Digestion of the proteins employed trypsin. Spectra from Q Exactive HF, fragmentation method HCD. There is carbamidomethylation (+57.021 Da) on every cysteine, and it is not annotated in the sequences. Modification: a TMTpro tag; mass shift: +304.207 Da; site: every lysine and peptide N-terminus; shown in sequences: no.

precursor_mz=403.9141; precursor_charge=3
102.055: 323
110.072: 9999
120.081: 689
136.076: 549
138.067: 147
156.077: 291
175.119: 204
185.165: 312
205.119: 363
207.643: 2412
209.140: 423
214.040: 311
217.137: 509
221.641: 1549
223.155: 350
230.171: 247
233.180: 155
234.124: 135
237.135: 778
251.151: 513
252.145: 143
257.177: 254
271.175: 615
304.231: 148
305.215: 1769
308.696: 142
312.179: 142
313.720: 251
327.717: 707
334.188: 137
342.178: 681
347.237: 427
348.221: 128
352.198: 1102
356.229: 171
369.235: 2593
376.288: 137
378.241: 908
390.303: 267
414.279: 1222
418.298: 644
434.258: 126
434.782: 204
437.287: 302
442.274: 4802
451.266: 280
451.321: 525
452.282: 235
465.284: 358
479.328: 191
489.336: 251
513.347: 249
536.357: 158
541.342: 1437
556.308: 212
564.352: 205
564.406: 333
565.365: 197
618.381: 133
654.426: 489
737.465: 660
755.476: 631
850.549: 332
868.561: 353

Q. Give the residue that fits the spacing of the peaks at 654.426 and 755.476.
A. The gap is 101.050, which matches threonine (T), residue mass 101.048.

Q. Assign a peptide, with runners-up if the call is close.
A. HVITLHVS 0.95

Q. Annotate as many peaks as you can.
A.
y2	205.119
y3	342.178
y5	556.308
b1	442.274
b1^2+	221.641
b2	541.342
b2^2+	271.175
b3	654.426
b3^2+	327.717
b4	755.476
b4^2+	378.241
b5	868.561
b5^2+	434.782
b4-H2O	737.465
b4-H2O^2+	369.235
b5-H2O	850.549
a1	414.279
a2	513.347
internal HV-CO	209.140
internal LH-CO	223.155
internal HV	237.135
internal LH	251.151
internal TLH-H2O	334.188
internal TLH	352.198
internal TLHV	451.266
internal ITLH	465.284
imm. H	110.072
intact tag	305.215

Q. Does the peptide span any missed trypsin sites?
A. None present.

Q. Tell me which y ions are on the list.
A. y2, y3 and y5.

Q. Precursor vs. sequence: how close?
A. The calculated value is m/z 403.9140, and the resulting error is +0.2 ppm.

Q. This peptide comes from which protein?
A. DNA replication licensing factor MCM5 (MCM5, P33992), residues 535 to 542.